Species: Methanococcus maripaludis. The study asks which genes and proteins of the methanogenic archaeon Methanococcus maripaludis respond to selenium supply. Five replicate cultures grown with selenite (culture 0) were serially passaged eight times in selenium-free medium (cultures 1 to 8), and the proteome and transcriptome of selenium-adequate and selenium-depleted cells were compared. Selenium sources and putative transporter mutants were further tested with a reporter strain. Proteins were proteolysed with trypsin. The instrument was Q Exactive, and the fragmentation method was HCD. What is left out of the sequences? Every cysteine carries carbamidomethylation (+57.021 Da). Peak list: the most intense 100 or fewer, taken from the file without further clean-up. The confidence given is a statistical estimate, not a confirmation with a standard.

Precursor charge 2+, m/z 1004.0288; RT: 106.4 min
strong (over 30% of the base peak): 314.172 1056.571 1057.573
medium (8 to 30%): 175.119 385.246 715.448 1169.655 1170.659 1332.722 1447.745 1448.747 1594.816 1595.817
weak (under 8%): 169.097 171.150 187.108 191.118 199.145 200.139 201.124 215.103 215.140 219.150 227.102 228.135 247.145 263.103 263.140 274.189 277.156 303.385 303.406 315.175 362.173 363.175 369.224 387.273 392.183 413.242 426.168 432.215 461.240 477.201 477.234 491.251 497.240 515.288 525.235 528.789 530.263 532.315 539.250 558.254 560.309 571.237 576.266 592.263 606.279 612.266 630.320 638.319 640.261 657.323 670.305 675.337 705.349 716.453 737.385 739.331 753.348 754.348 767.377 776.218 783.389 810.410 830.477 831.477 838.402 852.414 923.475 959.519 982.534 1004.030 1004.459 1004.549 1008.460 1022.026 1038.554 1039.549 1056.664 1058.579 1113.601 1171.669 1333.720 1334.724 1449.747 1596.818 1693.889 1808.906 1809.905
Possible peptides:
- VVDVFDYLPEDTQVLVR, 0.99
Elemental formula: C92H143N21O29 | Calculated mass: 2006.0361 Da | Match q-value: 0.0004 | Observed mass: 2006.043 Da
Fragment matches: y9 at 1056.571, y9 M+1 at 1057.573, b3 at 314.172, y10 at 1169.655, y13 at 1594.816, y11 at 1332.722, y12 at 1447.745, y6 at 715.448, y13 M+1 at 1595.817, y10 M+1 at 1170.659, a4 at 385.246, y12 M+1 at 1448.747, y1 at 175.119, y11 M+1 at 1333.720, y9 M+2 at 1058.579, internal VD-CO at 187.108, a2 at 171.150, internal VD at 215.103, internal DVF at 362.173, internal DVFD at 477.201, b2 at 199.145, internal FDY at 426.168, b4 at 413.242, y6 M+1 at 716.453, y7 at 830.477, y13 M+2 at 1596.818, b3 M+1 at 315.175, internal VDVF at 461.240, internal VFDY at 525.235, y3 at 387.273, b6 at 675.337, internal PEDTQ at 571.237, internal DYL at 392.183, y8 at 959.519, internal QV at 228.135, y11 M+2 at 1334.724, y12 M+2 at 1449.747, internal VF at 247.145, y10 M+2 at 1171.669, b5 at 560.309, y15 at 1808.906, y9-NH3 at 1039.549, y2 at 274.189, y7 M+1 at 831.477, internal DVF M+1 at 363.175, internal PEDTQV at 670.305, internal FD at 263.103, b7 at 838.402, internal VF-CO at 219.150, internal YL at 277.156, internal QV-CO at 200.139, internal FDYL at 539.250, a5 at 532.315, y14 at 1693.889, y15 M+1 at 1809.905, precursor^2 at 1004.030, b6-H2O at 657.323, y9-H2O at 1038.554, a7 at 810.410, internal PE at 227.102, y9^2 at 528.789